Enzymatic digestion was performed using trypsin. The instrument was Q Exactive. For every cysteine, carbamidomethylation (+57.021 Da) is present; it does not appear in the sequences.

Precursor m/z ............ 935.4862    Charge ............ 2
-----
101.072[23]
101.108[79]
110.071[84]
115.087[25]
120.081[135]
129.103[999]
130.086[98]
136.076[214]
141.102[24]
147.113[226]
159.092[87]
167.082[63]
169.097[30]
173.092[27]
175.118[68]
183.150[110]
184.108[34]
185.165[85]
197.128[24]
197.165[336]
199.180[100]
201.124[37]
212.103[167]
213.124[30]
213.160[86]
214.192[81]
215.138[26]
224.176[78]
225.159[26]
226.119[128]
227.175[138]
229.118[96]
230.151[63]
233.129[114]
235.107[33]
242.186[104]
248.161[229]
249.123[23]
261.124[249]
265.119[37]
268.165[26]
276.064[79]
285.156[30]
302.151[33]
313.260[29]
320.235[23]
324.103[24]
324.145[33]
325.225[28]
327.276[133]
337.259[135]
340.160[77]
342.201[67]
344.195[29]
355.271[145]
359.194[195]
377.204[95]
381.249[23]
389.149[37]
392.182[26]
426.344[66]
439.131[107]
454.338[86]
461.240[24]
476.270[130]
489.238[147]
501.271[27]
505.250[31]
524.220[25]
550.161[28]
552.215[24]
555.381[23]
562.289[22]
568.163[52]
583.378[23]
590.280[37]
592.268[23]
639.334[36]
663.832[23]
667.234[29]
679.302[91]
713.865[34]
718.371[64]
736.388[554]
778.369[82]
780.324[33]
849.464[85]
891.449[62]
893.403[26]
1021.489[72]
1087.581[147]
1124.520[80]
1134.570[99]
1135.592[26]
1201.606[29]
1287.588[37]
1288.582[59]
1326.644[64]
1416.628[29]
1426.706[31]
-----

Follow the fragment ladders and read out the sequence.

The precursor ion at m/z 935.4862 carries charge 2+, so its neutral mass is 1868.958 Da.

y series | from C-terminus | start H2O + H+ (19.018):
y1 147.113: +128.095 = K
y2 248.161: +101.048 = T
y3 377.204: +129.043 = E
y4 476.270: +99.066 = V
y5 639.334: +163.064 = Y
y6 736.388: +97.054 = P
y7 849.464: +113.076 = L/I
y9 1124.520: +275.056 = a gap, perhaps C(+57.02) + D
y10 1287.588: +163.068 = Y
y11 1416.628: +129.040 = E
From the last y ion up to MH+: 453.34 = a gap that this step does not resolve

b series, reading in from the N-terminus, initial value a proton (1.007):
b2 242.186: +241.179 = a gap, perhaps K + L/I
b3 355.271: +113.085 = L/I
b4 454.338: +99.067 = V
b5 583.378: +129.040 = E
b 1021.489: +438.111 = a gap that this step does not resolve
b 1134.570: +113.081 = L/I

These singly charged ions give only part of the sequence: [241.179]LVEY[275.056]LPYVETK. Each L may be isoleucine.

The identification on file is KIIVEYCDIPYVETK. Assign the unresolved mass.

241.179 = KI (calculated 241.179)
275.056 = C(+57.02)D (calculated 275.058)
The whole peptide comes to 1868.959 Da, against 1868.958 measured.

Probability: 0.99
Peak identities: 129.103 (y1-H2O), 736.388 (y6), 248.161 (y2), 147.113 (y1), 136.076 (immonium Y), 359.194 (y3-H2O), 355.271 (b3), 337.259 (b3-H2O), 327.276 (a3), 476.270 (y4), 242.186 (b2), 1134.570 (b9), 130.086 (y1-NH3), 377.204 (y3), 454.338 (b4), 849.464 (y7), 214.192 (a2), 1124.520 (y9), 101.108 (a1), 224.176 (b2-H2O), 1021.489 (b8), 342.201 (internal IVE), 426.344 (a4), 718.371 (y6-H2O), 230.151 (y2-H2O), 1288.582 (y10 M+1), 1287.588 (y10), 389.149 (internal CDI), 590.280 (internal PYVET), 639.334 (y5), 1416.628 (y11), 225.159 (b2-NH3), 392.182 (internal VEY), 552.215 (internal VEYC), 583.378 (b5), 555.381 (a5)